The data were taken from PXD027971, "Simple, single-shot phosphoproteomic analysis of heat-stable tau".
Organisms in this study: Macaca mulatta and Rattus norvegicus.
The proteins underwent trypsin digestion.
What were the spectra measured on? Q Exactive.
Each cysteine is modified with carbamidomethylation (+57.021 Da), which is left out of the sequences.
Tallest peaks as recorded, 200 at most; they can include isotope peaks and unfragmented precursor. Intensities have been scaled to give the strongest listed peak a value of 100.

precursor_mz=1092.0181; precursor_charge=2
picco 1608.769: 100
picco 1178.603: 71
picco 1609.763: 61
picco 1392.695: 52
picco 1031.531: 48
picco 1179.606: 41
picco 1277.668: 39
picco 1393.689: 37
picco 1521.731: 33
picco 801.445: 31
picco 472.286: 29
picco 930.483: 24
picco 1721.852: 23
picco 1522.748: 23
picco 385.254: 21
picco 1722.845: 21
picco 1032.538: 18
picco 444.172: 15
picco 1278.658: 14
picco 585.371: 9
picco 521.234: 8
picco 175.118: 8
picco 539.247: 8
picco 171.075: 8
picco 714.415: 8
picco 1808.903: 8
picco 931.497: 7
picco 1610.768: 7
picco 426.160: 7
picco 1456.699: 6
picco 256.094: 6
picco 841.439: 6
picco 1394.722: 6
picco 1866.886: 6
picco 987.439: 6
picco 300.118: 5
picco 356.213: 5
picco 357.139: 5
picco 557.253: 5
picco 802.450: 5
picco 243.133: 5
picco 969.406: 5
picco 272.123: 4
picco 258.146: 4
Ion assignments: 175.118 y1 +R, 385.254 y3 +PI, 472.286 y4 +S, 585.371 y5 +L, 714.415 y6 +E, 801.445 y7 +S, 930.483 y8 +E, 1031.531 y9 +T, 1178.603 y10 +F, 1277.668 y11 +V, 1392.695 y12 +D, 1521.731 y13 +E, 1608.769 y14 +S, 1721.852 y15 +L, 171.075 b2-H2O, 300.118 b3-H2O, 357.139 b4-H2O, 444.172 b5-H2O, 557.253 b6-H2O, 243.133 int EL, 258.146 int GSL, 802.450 y7 isotope, 1032.538 y9 isotope, 1179.606 y10 isotope, 1393.689 y12 isotope, 1609.763 y14 isotope, 1610.768 y14 2nd isotope, 1722.845 y15 isotope
Sequence: STEGSLSEDVFTESELSPIR
How sure: firm
Elemental formula: C92H147N23O38
Theoretical neutral mass: 2182.0277 Da
Backbone bonds with an ion: 14 of 19
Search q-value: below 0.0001
Species: Macaca mulatta
Residues whose order the peaks leave open: S1-S5, P18-I19